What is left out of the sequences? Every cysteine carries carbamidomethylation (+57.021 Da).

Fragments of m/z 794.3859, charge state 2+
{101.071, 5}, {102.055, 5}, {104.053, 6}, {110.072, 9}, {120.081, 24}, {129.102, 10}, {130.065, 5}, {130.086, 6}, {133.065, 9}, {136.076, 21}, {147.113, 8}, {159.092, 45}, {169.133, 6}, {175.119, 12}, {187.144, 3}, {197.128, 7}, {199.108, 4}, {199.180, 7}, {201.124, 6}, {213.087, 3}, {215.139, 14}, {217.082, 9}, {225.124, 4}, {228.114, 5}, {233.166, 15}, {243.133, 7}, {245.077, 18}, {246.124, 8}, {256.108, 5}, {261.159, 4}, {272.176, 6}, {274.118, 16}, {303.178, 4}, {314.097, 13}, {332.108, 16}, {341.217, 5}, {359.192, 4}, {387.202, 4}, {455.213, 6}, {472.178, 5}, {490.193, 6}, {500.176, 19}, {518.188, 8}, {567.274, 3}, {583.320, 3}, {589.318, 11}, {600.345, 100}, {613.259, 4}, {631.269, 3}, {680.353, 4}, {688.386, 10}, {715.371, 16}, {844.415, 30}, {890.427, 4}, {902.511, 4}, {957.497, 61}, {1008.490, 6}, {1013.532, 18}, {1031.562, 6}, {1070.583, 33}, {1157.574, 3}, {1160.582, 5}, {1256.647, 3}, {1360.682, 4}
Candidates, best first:
* DESWILEDPSIQR - 99%
Error: -0.3 ppm
Protein: Titin isoform X1 (ttn.2, A0AC58GHF7)
Residues: 6182-6194
Order not fixed by the main ion series: D1-E2, P9-I11
Peak assignments:
  101.071 immonium Q
  102.055 immonium E
  159.092 immonium W
  175.119 y1
  201.124 int SI
  213.087 int DP
  215.139 int LE-CO
  217.082 a2
  225.124 int LE-H2O
  243.133 int LE
  245.077 b2
  246.124 int SW-CO
  256.108 int SW-H2O
  274.118 int SW
  303.178 y2
  314.097 b3-H2O
  332.108 b3
  387.202 int SWI
  455.213 int LEDP
  490.193 a4
  500.176 b4-H2O
  518.188 b4
  583.320 y5-NH3
  600.345 y5
  613.259 b5-H2O
  631.269 b5
  715.371 y6
  844.415 y7
  957.497 y8
  1070.583 y9

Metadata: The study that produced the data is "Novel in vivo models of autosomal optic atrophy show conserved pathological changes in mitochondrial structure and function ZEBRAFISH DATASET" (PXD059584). The sample was prepared from Danio rerio. Recorded for this sample: material: larval heads. Proteins were proteolysed with trypsin. Instrument of acquisition: Q Exactive. Note that fragments of known charge are reported as if singly charged.